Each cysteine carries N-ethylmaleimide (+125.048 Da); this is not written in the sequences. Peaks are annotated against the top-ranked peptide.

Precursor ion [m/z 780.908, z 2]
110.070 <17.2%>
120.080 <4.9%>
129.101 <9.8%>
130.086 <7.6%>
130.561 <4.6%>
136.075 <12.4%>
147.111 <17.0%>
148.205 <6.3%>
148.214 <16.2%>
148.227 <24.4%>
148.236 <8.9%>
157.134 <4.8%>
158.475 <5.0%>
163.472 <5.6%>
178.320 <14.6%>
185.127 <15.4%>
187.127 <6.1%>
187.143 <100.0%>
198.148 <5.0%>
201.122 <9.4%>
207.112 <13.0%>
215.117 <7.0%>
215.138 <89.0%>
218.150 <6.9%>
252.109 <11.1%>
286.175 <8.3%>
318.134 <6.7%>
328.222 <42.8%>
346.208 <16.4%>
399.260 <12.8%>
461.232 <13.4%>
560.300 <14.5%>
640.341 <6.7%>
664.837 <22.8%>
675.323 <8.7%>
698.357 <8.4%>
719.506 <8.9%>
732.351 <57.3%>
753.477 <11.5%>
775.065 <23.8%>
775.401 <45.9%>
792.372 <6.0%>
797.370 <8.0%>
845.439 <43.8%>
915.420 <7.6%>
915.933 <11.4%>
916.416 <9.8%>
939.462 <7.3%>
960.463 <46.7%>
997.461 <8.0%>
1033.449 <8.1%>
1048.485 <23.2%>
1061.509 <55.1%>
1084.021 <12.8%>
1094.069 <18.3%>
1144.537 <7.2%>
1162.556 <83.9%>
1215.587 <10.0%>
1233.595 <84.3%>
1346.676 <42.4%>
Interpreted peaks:
mz,ion
187.143,a2+
215.138,b2+
1233.595,y13+
1162.556,y12+
732.351,y8+
1061.509,y11+
960.463,y10+
845.439,y9+
328.222,b3+
1346.676,y14+
664.837,y14-H2O++
147.111,y1+
346.208,y4+
185.127,int. LA
560.300,y6+
461.232,y5+
399.260,b4+
129.101,y1-H2O+
201.122,y2-NH3+
675.323,y7+
286.175,int. LAT
130.086,y1-NH3+
1144.537,y12-H2O+
218.150,y2+
157.134,int. LA-CO
Leading candidate: TILATTDLGDVDGAAK [99%]
Elemental formula: C66H113N17O26
Monoisotopic mass: 1559.8043 Da
Share of listed intensity explained: 67%
Backbone bonds with an ion: 13 of 15

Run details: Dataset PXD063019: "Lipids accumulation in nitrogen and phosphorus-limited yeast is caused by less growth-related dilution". The study's record names Yarrowia lipolytica and Rhodotorula toruloides. Sample details: strain: IFO0880; material: cells; method: label-free data-dependent acquisition, Orbitrap Fusion Lumos. Protease for the digest: trypsin. Acquired with HCD fragmentation.